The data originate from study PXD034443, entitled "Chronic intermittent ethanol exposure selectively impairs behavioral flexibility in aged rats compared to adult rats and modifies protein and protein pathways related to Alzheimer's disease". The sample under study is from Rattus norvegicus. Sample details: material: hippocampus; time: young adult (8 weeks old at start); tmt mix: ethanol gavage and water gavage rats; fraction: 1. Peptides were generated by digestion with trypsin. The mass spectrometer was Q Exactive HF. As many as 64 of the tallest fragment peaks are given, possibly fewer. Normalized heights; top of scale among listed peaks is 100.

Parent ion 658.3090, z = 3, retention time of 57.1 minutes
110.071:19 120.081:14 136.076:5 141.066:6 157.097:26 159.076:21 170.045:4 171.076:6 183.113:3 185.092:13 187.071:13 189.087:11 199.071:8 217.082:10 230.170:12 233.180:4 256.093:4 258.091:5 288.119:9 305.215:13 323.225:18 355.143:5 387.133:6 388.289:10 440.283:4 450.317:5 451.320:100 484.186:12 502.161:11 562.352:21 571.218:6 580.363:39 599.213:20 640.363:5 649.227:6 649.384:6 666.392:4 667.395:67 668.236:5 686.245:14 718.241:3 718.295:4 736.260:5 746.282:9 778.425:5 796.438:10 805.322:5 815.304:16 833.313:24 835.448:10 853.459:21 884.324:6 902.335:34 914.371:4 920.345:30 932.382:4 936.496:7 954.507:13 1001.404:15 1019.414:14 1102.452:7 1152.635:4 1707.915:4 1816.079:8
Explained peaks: 451.320 (y1 +K[TMTpro]) | 580.363 (y2 +E) | 667.395 (y3 +S) | 796.438 (y4 +E) | 853.459 (y5 +G) | 954.507 (y6 +T) | 185.092 (b2 +SP) | 571.218 (b5 +PC[Carbamidomethyl]E) | 686.245 (b6 +D) | 833.313 (b7 +F) | 920.345 (b8 +S) | 1019.414 (b9 +V) | 562.352 (y2-H2O) | 649.384 (y3-H2O) | 778.425 (y4-H2O) | 835.448 (y5-H2O) | 936.496 (y6-H2O) | 668.236 (b6-H2O) | 815.304 (b7-H2O) | 902.335 (b8-H2O) | 1001.404 (b9-H2O) | 1102.452 (b10-H2O) | 157.097 (a2) | 805.322 (a7) | 141.066 (internal-TG-H2O) | 159.076 (internal-TG) | 187.071 (internal-GE) | 189.087 (internal-ES-CO) | 199.071 (internal-ES-H2O) | 217.082 (internal-ES) | 258.091 (internal-PC[Carbamidomethyl]) | 288.119 (internal-TGE) | 355.143 (internal-PPC[Carbamidomethyl]) | 387.133 (internal-PC[Carbamidomethyl]E) | 484.186 (internal-PPC[Carbamidomethyl]E) | 502.161 (internal-PC[Carbamidomethyl]ED) | 599.213 (internal-PPC[Carbamidomethyl]ED) | 649.227 (internal-PC[Carbamidomethyl]EDF) | 736.260 (internal-PC[Carbamidomethyl]EDFS) | 746.282 (internal-PPC[Carbamidomethyl]EDF) | 120.081 (Imm-F) | 305.215 (cleaved tag)
Call: SPPC[Carbamidomethyl]EDFSVTGESEK[TMTpro] [high, 99%]
Modifications: carbamidomethylation on C4 and a TMTpro tag on K15; Elemental formula: C77[13C]7H130N18[15N]2O32S; Precursor mass error: -0.2 ppm; Intensity explained: 83%; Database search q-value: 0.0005; Precursor neutral mass: 1971.905 Da; Order not fixed by the main ion series: S1-P2, P3-E5